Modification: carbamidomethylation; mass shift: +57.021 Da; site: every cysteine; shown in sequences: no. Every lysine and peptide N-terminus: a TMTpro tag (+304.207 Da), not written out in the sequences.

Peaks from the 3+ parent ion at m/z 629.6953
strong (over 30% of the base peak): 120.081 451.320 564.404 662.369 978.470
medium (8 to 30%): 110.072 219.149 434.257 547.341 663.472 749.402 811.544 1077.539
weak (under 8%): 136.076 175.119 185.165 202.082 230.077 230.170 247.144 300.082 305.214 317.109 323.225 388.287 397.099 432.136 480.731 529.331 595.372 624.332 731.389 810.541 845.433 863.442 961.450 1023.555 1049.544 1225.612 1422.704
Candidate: ELN[Deamidated]SNDVFVLK, 99%
Mods: deamidation on N3; Error: -0.3 ppm; Bonds covered: 10 of 10; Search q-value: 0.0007; Protein: Gelsolin (GSN, A0A9F2QAA5); Position in protein: 567-577; Precursor neutral mass: 1886.064 Da; Order taken from the database: none
Fragment matches:
- imm. F, 120.081
- internal-SN, 202.082
- internal-VF-CO, 219.149
- internal-ND, 230.077
- internal-VF, 247.144
- intact tag, 305.214
- internal-N[Deamidated]SN, 317.109
- internal-N[Deamidated]SND, 432.136
- b1+, 434.257
- y1+, 451.320
- b2-H2O+, 529.331
- b2+, 547.341
- y2+, 564.404
- b3+, 662.369
- y3+, 663.472
- b4-H2O+, 731.389
- b4+, 749.402
- y4+, 810.541
- b5-H2O+, 845.433
- b5+, 863.442
- b6-NH3+, 961.450
- b6+, 978.470
- a7+, 1049.544
- b7+, 1077.539

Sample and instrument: Species sampled: Python bivittatus. Sample conditions: material: heart ventricle tissue; mixed: pooled feeding timepoints (TMT multiplex). For digestion, trypsin was used. What were the spectra measured on? Q Exactive HF-X. These are deconvoluted peaks, so an ion of higher charge, the precursor included, can appear at its 1+ m/z.